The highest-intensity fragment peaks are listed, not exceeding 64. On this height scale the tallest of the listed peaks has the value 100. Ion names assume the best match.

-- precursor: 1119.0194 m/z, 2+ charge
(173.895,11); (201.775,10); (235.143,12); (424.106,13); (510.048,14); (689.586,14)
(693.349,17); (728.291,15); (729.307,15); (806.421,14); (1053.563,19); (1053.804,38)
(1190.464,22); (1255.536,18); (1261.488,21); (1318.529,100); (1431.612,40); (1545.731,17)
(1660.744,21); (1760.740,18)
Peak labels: y6 (728.291), y10 (1190.464), y11 +A (1261.488), y12 +G (1318.529), y13 +L (1431.612), y16 +TDI (1760.740), b6 (693.349), b7 +I (806.421), a2 (235.143)
Assignment: YVTLTDILGAEDAFGDM(ox)DFK (0.90)
Formula: C100H149N21O35S
Monoisotopic mass: 2236.0246 Da
Precursor mass error: -0.1 ppm
Intensity explained: 57%
Cleavages seen: 7 of 19
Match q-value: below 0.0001
From protein: Polyribonucleotide nucleotidyltransferase (pnp, A0A0D8FYI0)
Protein positions: 496-515

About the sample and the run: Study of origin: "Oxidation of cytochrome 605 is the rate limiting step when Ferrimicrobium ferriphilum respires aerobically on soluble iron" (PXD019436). Species sampled: Ferrimicrobium acidiphilum DSM 19497. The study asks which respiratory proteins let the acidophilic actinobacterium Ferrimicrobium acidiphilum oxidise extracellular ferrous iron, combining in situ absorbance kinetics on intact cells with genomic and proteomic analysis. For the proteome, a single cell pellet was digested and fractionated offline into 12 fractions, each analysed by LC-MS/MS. Digestion protease: trypsin. Spectra were recorded on Orbitrap Fusion using HCD fragmentation.